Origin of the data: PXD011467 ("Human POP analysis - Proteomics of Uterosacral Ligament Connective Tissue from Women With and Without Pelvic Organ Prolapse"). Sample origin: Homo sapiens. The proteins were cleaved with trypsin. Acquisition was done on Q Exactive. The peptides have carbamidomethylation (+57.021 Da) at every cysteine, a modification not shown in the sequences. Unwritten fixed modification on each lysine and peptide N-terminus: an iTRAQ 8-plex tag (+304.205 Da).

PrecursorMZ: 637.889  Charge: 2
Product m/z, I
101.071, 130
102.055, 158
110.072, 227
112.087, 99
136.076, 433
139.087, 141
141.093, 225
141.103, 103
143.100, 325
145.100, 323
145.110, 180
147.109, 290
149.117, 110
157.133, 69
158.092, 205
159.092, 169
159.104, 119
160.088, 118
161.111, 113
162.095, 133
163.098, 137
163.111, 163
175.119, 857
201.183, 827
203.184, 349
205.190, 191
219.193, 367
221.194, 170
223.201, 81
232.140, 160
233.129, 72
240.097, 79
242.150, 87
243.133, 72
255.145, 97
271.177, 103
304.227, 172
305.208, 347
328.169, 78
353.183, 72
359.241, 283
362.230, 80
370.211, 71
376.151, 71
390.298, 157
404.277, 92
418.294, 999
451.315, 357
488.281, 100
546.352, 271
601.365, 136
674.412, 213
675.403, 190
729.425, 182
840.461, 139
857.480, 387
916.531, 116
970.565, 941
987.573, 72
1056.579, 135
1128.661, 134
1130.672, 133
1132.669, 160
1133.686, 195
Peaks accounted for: 175.12 y1 +R, 359.24 y3 +AL, 488.28 y4 +E, 601.37 y5 +L, 729.43 y6 +Q, 857.48 y7 +Q, 418.29 b1 +L, 546.35 b2 +Q, 674.41 b3 +Q, 916.53 b5 +LE, 987.57 b6 +A, 158.09 y1-17, 271.18 y2-17, 840.46 y7-17, 390.30 a1, 101.07 Q immonium, 102.06 E immonium, 112.09 R-17 immonium
Putative peptide: LQQLEALR
Estimated confidence: 99%
PTMs: only the fixed ones; Formula: C49[13C]7H99N16[15N]O16; Monoisotopic mass: 1273.7661 Da; Matched intensity: 33%; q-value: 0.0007; From protein: Aldehyde dehydrogenase family 3 member A2 (ALDH3A2, P51648); Taxon: Homo sapiens; Measured neutral mass: 1273.763 Da; Residues whose order the peaks leave open: none